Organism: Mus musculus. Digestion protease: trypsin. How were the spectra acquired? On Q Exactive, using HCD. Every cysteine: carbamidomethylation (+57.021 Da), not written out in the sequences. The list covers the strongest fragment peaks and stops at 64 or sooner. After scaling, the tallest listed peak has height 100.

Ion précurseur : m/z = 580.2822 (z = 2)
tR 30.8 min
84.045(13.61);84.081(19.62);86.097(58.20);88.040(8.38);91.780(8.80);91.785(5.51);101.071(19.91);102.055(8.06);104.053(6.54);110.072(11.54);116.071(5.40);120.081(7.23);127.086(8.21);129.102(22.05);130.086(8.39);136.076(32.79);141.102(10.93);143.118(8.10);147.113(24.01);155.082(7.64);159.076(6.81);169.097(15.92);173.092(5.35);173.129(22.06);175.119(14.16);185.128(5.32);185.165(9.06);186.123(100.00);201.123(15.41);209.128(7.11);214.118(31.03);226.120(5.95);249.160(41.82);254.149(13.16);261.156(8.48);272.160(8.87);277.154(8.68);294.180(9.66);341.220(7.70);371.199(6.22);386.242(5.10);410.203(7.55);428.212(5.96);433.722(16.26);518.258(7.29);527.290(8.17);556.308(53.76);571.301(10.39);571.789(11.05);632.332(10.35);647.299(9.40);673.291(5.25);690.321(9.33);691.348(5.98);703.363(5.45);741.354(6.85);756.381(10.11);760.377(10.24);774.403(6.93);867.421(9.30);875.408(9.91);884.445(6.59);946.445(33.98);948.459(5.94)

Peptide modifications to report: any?
No modification to report.

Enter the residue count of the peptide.
10 residues.

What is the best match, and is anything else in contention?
{"NVADLEEQNK": "99%"}

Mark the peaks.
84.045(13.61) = immonium E-H2O;84.081(19.62) = immonium K-NH3;86.097(58.20) = immonium L/I;88.040(8.38) = immonium D;91.780(8.80) = n/a;91.785(5.51) = n/a;101.071(19.91) = immonium Q;102.055(8.06) = immonium E;104.053(6.54) = n/a;110.072(11.54) = n/a;116.071(5.40) = n/a;120.081(7.23) = n/a;127.086(8.21) = n/a;129.102(22.05) = y(1)-H2O;130.086(8.39) = y(1)-NH3;136.076(32.79) = n/a;141.102(10.93) = n/a;143.118(8.10) = n/a;147.113(24.01) = y(1);155.082(7.64) = n/a;159.076(6.81) = n/a;169.097(15.92) = n/a;173.092(5.35) = n/a;173.129(22.06) = n/a;175.119(14.16) = n/a;185.128(5.32) = n/a;185.165(9.06) = n/a;186.123(100.00) = a(2);201.123(15.41) = n/a;209.128(7.11) = n/a;214.118(31.03) = b(2);226.120(5.95) = n/a;249.160(41.82) = n/a;254.149(13.16) = n/a;261.156(8.48) = y(2);272.160(8.87) = n/a;277.154(8.68) = n/a;294.180(9.66) = n/a;341.220(7.70) = n/a;371.199(6.22) = n/a;386.242(5.10) = n/a;410.203(7.55) = n/a;428.212(5.96) = n/a;433.722(16.26) = n/a;518.258(7.29) = y(4);527.290(8.17) = n/a;556.308(53.76) = n/a;571.301(10.39) = n/a;571.789(11.05) = n/a;632.332(10.35) = n/a;647.299(9.40) = y(5);673.291(5.25) = n/a;690.321(9.33) = n/a;691.348(5.98) = n/a;703.363(5.45) = n/a;741.354(6.85) = n/a;756.381(10.11) = n/a;760.377(10.24) = y(6);774.403(6.93) = n/a;867.421(9.30) = n/a;875.408(9.91) = y(7);884.445(6.59) = n/a;946.445(33.98) = y(8);948.459(5.94) = n/a

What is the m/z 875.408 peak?
It is y(7) at m/z 875.408: the last 7 residues (DLEEQNK), charge 1+.